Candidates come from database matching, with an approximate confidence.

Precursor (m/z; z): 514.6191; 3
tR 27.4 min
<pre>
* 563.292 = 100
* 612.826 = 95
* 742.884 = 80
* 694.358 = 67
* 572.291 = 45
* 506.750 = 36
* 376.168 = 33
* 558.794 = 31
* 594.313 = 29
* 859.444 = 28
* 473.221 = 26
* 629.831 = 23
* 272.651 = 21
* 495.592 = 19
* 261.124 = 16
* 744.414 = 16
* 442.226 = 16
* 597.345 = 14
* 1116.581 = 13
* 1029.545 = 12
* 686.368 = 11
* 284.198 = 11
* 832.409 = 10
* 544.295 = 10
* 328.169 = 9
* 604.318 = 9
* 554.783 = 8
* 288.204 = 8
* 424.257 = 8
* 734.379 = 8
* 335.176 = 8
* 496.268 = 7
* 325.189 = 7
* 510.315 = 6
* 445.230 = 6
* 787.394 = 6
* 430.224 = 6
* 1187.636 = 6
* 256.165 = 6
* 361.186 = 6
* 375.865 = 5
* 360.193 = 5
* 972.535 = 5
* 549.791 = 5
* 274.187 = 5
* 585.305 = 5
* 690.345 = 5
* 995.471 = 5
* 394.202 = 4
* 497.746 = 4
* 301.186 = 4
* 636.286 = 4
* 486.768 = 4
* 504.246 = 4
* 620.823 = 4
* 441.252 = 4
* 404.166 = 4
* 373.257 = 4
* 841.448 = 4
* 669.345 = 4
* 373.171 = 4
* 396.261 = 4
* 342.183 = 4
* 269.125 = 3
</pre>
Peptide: AVLAASGLDFSHVVR (prob. 99%)
PTMs: none; Calculated monoisotopic mass: 1540.8362 Da; Precursor mass error: -0.5 ppm; Backbone bonds with an ion: 12 of 14; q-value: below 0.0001; Observed mass: 1540.835 Da
Peak labels: internal LAA = 256.165; y2 = 274.187; b3 = 284.198; internal SGLD = 373.171; y3 = 373.257; y7++ = 430.224; y8++ = 486.768; y4 = 510.315; y10-H2O++ = 549.791; y10++ = 558.794; b12++ = 585.305; y11++ = 594.313; y5 = 597.345; y12-H2O++ = 620.823; y12++ = 629.831; y13++ = 686.368; y6 = 744.414; y7 = 859.444; y8 = 972.535; y9 = 1029.545; y10 = 1116.581
Apparently also in the isolation window: PFMPVPYVIEQTHRGER [z=4] - y3 = 361.186; b3 = 376.168; b4 = 473.221; b5 = 572.291; b6 = 669.345; b7 = 832.409

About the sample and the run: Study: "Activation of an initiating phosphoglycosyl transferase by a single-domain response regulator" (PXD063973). Taxon: Myxococcus xanthus DK 1622. Conditions of this sample: strain: DK1622 background; material: cells. The protease here was trypsin. MS instrument: Orbitrap Exploris 480 | fragmentation: HCD.